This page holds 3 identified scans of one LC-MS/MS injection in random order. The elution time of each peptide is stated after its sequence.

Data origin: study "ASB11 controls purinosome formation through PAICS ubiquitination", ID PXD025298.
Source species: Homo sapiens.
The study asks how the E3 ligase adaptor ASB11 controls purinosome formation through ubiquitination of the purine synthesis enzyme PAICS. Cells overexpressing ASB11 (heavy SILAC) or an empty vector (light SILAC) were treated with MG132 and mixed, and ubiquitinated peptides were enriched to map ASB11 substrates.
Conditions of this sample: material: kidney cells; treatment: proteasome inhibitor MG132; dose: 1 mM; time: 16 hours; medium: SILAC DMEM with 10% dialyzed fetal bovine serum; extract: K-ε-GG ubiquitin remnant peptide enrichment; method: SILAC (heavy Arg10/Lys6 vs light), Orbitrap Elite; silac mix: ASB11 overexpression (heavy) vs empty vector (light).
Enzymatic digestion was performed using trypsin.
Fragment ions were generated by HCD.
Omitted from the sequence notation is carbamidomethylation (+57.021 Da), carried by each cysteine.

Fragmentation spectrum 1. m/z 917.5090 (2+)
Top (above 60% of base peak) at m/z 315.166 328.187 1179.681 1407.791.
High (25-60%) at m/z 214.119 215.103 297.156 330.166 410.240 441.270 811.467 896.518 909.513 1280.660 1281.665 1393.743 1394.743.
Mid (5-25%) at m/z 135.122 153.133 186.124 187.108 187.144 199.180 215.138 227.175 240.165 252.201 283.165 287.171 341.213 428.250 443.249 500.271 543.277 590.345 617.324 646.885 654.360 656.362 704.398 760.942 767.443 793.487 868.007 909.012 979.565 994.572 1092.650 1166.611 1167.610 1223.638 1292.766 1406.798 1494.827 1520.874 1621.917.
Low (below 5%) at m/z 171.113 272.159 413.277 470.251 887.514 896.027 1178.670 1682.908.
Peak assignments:
  153.133 y1 +K(+6)
  252.201 y2 +V
  654.360 y5 +CEI
  767.443 y6 +L
  994.572 y9 +GGI
  1166.611 y11 +GD
  1223.638 y12 +G
  1280.660 y13 +G
  1393.743 y14 +L
  215.103 b2 +DV
  328.187 b3 +L
  441.270 b4 +I
  135.122 y1-18
  187.108 a2
  413.277 a4
  341.213 int. ILGG
  1167.610 y11 iso1
  1281.665 y13 iso1
  1394.743 y14 iso1
Possible sequences:
1) DVLILGGGDGGILCEIVK(+6) (0.99)
RT: 82.6 min

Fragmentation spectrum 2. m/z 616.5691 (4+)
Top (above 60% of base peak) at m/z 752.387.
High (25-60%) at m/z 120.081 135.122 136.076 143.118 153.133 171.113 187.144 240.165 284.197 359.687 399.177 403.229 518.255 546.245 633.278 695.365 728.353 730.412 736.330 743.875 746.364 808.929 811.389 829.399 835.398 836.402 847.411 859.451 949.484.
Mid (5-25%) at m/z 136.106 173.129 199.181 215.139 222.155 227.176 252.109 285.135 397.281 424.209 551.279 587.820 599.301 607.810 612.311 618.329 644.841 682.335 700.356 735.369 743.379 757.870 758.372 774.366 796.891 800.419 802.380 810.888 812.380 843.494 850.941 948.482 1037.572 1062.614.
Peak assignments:
  153.133 y1 +K(+6)
  240.165 y2 +S
  403.229 y3 +Y
  518.255 y4 +D
  730.412 y6 +LV
  843.494 y7 +I
  1037.572 y9 +GH
  587.820 y10^2 +H
  644.841 y11^2 +N
  695.365 y12^2 +T
  752.387 y13^2 +N
  808.929 y14^2 +L
  859.451 y15^2 +T
  399.177 b3 +FNH
  546.245 b4 +F
  633.278 b5 +S
  746.364 b6 +L
  847.411 b7 +T
  424.209 b7^2
  810.888 b14^2
  135.122 y1-18
  136.106 y1-17
  222.155 y2-18
  743.379 y13-18^2
  743.875 y13-17^2
  800.419 y14-17^2
  850.941 y15-17^2
  728.353 b6-18
  829.399 b7-18
  802.380 b14-17^2
  612.311 precursor-17^4
  187.144 int. LT-28
  199.181 int. IL-28
  215.139 int. LT
  227.176 int. IL
  252.109 int. NH
  285.135 int. HF
  120.081 immonium F
  136.076 immonium Y
  811.389 b14^2 iso1
Possible sequences:
1) FNHFSLTLNTNHGHILVDYSK(+6) (0.99)
RT: 55.3 min

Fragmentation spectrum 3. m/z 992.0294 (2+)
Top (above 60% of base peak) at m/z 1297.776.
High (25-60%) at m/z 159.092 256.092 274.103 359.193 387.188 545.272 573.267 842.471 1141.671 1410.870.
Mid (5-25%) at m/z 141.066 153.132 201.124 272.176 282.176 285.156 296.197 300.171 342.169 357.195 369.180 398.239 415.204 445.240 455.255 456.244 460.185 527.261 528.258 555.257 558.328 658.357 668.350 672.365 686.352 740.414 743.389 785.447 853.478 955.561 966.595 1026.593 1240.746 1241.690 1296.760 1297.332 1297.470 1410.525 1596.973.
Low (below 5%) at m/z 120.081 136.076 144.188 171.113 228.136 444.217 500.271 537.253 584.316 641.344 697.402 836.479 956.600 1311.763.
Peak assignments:
  153.132 y1 +K(+6)
  282.176 y2 +E
  445.240 y3 +Y
  558.328 y4 +I
  672.365 y5 +N
  785.447 y6 +L
  955.561 y8 +LG
  1026.593 y9 +A
  274.103 b3 +GTD
  387.188 b4 +L
  573.267 b5 +W
  686.352 b6 +L
  141.066 b2-18
  256.092 b3-18
  369.180 b4-18
  555.257 b5-18
  359.193 a4
  545.272 a5
  658.357 a6
  171.113 int. LG
  228.136 int. LN
  272.176 int. LW-28
  285.156 int. GLN
  300.171 int. LW
  357.195 int. WLG
  398.239 int. LGLN
  415.204 int. DLW
  136.076 immonium Y
  159.092 immonium W
Possible sequences:
1) GTDLWLGVDALGLNIYEK(+6) (0.99)
RT: 86.8 min